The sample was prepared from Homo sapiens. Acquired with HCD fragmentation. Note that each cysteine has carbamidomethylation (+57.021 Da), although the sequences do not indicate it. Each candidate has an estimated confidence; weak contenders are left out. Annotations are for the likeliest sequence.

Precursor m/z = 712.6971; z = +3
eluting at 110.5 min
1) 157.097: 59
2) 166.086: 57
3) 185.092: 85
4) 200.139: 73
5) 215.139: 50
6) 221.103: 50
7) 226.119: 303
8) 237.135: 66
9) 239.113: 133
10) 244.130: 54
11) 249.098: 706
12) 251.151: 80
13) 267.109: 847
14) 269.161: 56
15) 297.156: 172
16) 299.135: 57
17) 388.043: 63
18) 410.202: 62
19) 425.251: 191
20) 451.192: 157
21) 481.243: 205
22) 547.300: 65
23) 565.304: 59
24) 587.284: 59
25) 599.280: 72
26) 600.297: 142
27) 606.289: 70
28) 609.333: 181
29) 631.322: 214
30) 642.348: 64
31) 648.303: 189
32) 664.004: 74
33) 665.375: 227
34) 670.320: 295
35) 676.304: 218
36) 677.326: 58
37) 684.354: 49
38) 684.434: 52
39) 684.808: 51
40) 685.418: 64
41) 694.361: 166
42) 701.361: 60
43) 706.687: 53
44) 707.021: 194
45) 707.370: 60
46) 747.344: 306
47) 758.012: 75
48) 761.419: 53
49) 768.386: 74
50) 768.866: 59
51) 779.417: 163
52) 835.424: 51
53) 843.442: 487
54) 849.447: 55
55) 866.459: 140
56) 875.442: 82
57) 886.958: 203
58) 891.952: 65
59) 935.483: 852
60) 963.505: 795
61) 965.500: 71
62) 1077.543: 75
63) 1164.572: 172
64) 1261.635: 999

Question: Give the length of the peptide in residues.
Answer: It contains 19 residues.

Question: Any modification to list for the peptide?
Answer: Modified: yes (acetylation on the N-terminus).

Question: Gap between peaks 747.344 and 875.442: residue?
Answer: Peak-to-peak difference 128.098; matches lysine (K), residue mass 128.095.

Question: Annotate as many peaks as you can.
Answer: 1261.635 = y11 | 935.483 = y17²⁺ | 267.109 = b2 | 963.505 = y8 | 249.098 = b2-H2O | 843.442 = y15²⁺ | 747.344 = b7 | 226.119 = internal-PQ | 670.320 = b13-H2O²⁺ | 665.375 = y5 | 676.304 = b6 | 631.322 = y11²⁺ | 481.243 = internal-PSPQA | 886.958 = y16²⁺ | 707.021 = prec-NH3³⁺ | 425.251 = internal-PQAK | 609.333 = internal-PSPQAK | 1164.572 = y10 | 297.156 = internal-PQA | 779.417 = y6 | 451.192 = b4 | 866.459 = y7 | 239.113 = a2 | 185.092 = internal-PS | 875.442 = b8 | 1077.543 = y9 | 200.139 = internal-AK | 410.202 = internal-PSPQ | 157.097 = internal-PS-CO | 587.284 = b11²⁺ | 166.086 = y1 | 299.135 = internal-PSN | 706.687 = prec-H2O³⁺

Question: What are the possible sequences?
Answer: [Acetyl]-SHPSPQAKPSNPSNPRVFF
ID confidence: 99%

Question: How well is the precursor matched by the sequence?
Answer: Computed m/z 712.6922, giving +6.8 ppm error.

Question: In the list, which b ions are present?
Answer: b2, b4, b6, b7, b8 and b11.